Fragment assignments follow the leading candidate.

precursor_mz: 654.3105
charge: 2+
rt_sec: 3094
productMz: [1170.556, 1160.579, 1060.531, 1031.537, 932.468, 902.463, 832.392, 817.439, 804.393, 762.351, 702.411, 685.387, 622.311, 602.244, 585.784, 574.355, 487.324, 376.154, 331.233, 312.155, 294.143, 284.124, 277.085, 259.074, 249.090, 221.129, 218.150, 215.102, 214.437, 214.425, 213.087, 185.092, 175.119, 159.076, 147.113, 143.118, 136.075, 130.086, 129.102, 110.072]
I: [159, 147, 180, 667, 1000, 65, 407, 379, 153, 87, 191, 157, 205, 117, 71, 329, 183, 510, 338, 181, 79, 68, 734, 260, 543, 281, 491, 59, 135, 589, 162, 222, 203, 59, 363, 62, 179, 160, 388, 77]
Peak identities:
- y(1), 147.113
- y(2), 218.150
- y(3), 331.233
- y(5), 487.324
- y(6), 574.355
- y(7), 702.411
- y(8), 817.439
- y(9), 932.468
- y(10), 1031.537
- y(11), 1160.579
- b(2), 277.085
- b(3), 376.154
- y(1)-H2O, 129.102
- y(1)-NH3, 130.086
- y(7)-NH3, 685.387
- b(2)-CH4SO, 213.087
- b(2)-H2O, 259.074
- b(3)-CH4SO, 312.155
- a(2), 249.090
- precursor-CH4SO 2+, 622.311
- internal VD, 215.102
Potential peptides:
1. M(ox)EVDDQSGVLAK (very high)
Modifications: oxidation on M1; Precursor error: -0.8 ppm; Matched intensity: 70%; Bond coverage: 10 of 11; Order taken from the database: G8-V9

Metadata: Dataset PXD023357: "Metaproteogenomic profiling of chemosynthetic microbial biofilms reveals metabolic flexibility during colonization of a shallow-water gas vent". Recorded for this sample: organism: microbial mat metagenome (Epsilon- and Gammaproteobacteria); material: filamentous microbial biofilm; setting: shallow-water marine gas vent, about 3 m depth; extract: total protein, Laemmli buffer and urea, in-gel trypsin digest; method: label-free nanoLC-MS/MS, C18, Q Exactive HF, data-dependent acquisition. Proteolysis was carried out with trypsin.